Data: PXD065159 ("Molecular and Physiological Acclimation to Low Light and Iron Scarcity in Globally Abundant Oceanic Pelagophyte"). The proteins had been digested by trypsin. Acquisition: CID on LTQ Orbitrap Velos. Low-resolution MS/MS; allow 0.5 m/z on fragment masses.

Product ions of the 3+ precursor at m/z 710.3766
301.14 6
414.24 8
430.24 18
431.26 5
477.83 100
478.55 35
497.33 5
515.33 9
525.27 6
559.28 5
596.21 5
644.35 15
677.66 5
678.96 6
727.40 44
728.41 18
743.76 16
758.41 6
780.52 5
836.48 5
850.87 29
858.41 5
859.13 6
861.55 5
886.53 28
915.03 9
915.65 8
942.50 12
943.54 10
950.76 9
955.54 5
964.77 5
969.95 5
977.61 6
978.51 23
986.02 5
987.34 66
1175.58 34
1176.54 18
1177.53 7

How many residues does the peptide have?
Peptide length = 18 residues.

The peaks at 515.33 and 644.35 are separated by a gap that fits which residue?
The gap comes to 129.02. The residue that fits is glutamate (E), residue mass 129.04.

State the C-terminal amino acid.
The residue is arginine (R).

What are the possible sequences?
#1 [TMT6plex]-ALTENQSSDARPAEALAR (almost certain, 99%)

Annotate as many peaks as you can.
477.83 (y(9)++) | 727.40 (y(7)) | 1175.58 (b(9)) | 850.87 (b(14)++) | 886.53 (b(6)) | 1176.54 (b(9) isotope) | 728.41 (y(7) isotope) | 430.24 (y(4)) | 743.76 (y(14)++) | 644.35 (b(4)) | 942.50 (b(16)++) | 915.03 (y(17)++) | 515.33 (b(3)) | 414.24 (b(2)) | 301.14 (b(1)) | 758.41 (b(5)) | 497.33 (b(3)-H2O) | 431.26 (y(4) isotope) | 955.54 (b(7)-H2O) | 559.28 (y(5))

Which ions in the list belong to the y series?
y4, y5, y7, y9, y14 and y17.